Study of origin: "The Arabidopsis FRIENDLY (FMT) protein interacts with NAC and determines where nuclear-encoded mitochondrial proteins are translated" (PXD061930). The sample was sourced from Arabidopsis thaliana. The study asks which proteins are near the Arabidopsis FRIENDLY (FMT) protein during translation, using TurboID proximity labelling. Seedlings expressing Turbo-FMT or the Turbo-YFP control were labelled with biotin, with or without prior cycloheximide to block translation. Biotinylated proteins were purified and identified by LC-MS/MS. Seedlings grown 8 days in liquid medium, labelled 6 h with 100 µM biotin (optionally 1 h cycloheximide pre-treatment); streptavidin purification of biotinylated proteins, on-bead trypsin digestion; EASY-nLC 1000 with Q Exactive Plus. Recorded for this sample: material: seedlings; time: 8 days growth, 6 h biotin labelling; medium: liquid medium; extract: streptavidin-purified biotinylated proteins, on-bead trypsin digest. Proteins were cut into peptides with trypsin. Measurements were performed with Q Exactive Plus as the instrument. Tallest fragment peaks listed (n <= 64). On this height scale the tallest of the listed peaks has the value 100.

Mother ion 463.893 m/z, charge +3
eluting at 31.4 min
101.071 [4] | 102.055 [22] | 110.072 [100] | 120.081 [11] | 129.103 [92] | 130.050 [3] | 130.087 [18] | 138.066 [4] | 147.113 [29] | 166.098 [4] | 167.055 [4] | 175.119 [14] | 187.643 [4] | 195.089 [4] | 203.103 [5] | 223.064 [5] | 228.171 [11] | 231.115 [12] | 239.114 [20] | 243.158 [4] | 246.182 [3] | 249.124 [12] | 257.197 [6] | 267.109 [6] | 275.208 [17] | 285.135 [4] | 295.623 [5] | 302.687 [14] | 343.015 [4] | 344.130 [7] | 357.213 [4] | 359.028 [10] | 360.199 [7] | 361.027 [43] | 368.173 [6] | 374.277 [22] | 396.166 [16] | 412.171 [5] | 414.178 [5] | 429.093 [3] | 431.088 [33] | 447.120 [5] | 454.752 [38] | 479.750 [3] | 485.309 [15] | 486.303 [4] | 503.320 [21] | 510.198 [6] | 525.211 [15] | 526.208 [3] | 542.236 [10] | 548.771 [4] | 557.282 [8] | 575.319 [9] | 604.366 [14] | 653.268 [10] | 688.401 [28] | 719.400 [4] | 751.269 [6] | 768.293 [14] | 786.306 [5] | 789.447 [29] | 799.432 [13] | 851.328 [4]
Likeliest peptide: EFHEQDTEVKK (secure)
Elemental formula: C60H92N16O22 | Intensity explained: 64% | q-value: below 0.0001 | Stretches of unproven order: E1-F2, E4-Q5
Fragment assignments: Imm-Q (101.071); a1 (102.055); Imm-H (110.072); Imm-F (120.081); y1-H2O (129.103); y1-NH3 (130.087); y1 (147.113); y3++ (187.643); int VK (228.171); int HE-CO (239.114); y4-H2O++ (243.158); a2 (249.124); y2-H2O (257.197); int HE (267.109); y2 (275.208); int FH (285.135); y5++ (302.687); int EVK (357.213); y6++ (360.199); y3 (374.277); b3-H2O (396.166); b3 (414.178); y8-H2O++ (479.750); y4-H2O (485.309); y4 (503.320); int HEQD (510.198); b4-H2O (525.211); int FHEQ (542.236); y9-NH3++ (548.771); y9++ (557.282); y5 (604.366); b5-H2O (653.268); y6 (719.400); b6-H2O (768.293); b6 (786.306)